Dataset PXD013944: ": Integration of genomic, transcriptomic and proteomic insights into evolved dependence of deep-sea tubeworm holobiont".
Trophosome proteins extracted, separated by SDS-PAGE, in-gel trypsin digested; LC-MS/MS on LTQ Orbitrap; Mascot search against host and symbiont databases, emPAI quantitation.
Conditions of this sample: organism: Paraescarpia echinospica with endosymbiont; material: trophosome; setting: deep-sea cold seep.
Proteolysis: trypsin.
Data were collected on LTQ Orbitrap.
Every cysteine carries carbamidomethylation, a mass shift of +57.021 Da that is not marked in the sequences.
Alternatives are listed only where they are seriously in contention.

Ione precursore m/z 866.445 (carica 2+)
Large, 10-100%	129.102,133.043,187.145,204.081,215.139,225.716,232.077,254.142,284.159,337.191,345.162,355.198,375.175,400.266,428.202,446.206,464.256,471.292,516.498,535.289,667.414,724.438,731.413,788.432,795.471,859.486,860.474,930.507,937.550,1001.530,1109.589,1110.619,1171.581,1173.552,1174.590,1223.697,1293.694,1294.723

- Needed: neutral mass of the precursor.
  Neutral mass: 1730.875 Da; formula: (m/z − 1.00728) × 2.

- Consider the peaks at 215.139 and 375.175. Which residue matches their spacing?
  That is a gap of 160.036, so it matches cysteine (C) with carbamidomethylation (residue mass 160.031).

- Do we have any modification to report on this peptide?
  Yes; oxidation on M16.

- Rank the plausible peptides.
  TICALGDAAAGPVAGM[Oxidation]LK [very high, 99%]

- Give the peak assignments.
  y1-H2O at 129.102, Imm-C(cam) at 133.043, a2 at 187.145, b2 at 215.139, internal-ICA at 345.162, b3 at 375.175, b4-H2O at 428.202, b4 at 446.206, y4 at 464.256, y5-CH4SO at 471.292, y5 at 535.289, y7-CH4SO at 667.414, y8-CH4SO at 724.438, y7 at 731.413, y8 at 788.432, y9-CH4SO at 795.471, y10 at 930.507, y11-CH4SO at 937.550, y11 at 1001.530, y13-CH4SO at 1109.589

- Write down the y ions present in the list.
  y4, y5, y7, y8, y10 and y11.